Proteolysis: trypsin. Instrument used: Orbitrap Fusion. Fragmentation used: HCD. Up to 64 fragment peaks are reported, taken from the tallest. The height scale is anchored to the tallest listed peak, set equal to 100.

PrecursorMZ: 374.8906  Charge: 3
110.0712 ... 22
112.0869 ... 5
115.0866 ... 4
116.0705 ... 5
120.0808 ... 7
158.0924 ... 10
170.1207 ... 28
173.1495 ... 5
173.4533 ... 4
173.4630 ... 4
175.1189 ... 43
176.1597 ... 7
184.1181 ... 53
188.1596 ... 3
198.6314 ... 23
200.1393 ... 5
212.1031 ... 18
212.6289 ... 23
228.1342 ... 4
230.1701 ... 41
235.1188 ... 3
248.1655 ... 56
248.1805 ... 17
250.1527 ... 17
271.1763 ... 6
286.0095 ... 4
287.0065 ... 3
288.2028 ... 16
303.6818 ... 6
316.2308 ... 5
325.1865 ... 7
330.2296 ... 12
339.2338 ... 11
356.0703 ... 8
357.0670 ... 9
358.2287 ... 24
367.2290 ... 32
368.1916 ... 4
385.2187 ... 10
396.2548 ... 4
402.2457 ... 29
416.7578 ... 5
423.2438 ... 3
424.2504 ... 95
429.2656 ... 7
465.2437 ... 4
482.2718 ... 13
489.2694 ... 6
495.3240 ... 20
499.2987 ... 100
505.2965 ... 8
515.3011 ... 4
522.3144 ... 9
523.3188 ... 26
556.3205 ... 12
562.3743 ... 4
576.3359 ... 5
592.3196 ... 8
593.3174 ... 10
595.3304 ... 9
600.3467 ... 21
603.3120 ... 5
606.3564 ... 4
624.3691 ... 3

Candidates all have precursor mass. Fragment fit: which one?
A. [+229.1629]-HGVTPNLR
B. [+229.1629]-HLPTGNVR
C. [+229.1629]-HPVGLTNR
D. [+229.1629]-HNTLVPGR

Option A: [+229.1629]-HGVTPNLR.

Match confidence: 99%
Annotation:
imm H 110.0712
imm R-NH3 112.0869
y1-NH3 158.0924
y1 175.1189
b1^2+ 184.1181
int(NL-CO) 200.1393
int(PN) 212.1031
b2^2+ 212.6289
int(NL) 228.1342
cleaved tag 230.1701
y4^2+ 250.1527
y2-NH3 271.1763
y2 288.2028
b4-H2O^2+ 303.6818
int(PNL) 325.1865
a1 339.2338
b1 367.2290
y3-NH3 385.2187
a2 396.2548
y3 402.2457
b2 424.2504
y4-NH3 482.2718
a3 495.3240
y4 499.2987
b3 523.3188
y5 600.3467
b4-H2O 606.3564
b4 624.3691